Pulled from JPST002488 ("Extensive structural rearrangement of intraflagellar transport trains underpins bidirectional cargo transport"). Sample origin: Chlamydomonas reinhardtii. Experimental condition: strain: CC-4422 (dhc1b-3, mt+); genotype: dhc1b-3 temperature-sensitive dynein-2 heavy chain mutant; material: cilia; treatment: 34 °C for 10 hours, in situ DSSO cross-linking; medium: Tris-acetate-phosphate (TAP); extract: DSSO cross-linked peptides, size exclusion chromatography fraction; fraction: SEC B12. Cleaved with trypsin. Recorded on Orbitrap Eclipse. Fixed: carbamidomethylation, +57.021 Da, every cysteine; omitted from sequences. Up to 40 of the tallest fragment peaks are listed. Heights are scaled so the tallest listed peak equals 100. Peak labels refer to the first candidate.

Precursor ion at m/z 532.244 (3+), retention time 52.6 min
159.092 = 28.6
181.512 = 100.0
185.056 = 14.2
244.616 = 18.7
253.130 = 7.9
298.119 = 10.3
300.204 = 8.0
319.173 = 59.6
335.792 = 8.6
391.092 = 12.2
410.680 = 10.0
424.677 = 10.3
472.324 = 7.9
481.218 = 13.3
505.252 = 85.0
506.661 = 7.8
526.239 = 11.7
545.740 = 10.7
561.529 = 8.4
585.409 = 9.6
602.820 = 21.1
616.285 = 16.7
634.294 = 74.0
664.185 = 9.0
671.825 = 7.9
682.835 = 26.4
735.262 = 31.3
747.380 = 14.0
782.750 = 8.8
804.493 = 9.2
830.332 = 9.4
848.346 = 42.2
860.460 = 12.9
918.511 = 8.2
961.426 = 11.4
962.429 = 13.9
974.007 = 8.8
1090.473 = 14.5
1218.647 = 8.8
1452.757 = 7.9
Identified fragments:
| m/z | ion |
|---|---|
| 159.09 | immonium W |
| 244.62 | y(4)-NH3++ |
| 253.13 | y(4)++ |
| 319.17 | y(3)+ |
| 391.09 | b(3)+ |
| 424.68 | b(7)++ |
| 481.22 | b(8)++ |
| 505.25 | y(4)+ |
| 526.24 | parent-H2O+++ |
| 545.74 | b(9)++ |
| 602.82 | y(10)++ |
| 616.29 | y(5)-H2O+ |
| 634.29 | y(5)+ |
| 682.84 | y(11)++ |
| 735.26 | b(6)+ |
| 747.38 | y(6)+ |
| 830.33 | b(7)-H2O+ |
| 848.35 | b(7)+ |
| 860.46 | y(7)+ |
| 961.43 | b(8)+ |
| 962.43 | b(8)+ iso1 |
| 1090.47 | b(9)+ |
Top hit: DDCSKELLEWGSR [99%]
Molecular formula: C66H103N19O25S
Explained intensity: 68%
Cleavages seen: 7 of 12
Organism: Chlamydomonas reinhardtii
Measured neutral mass: 1593.710 Da
Stretches of unproven order: S4-E6, G11-R13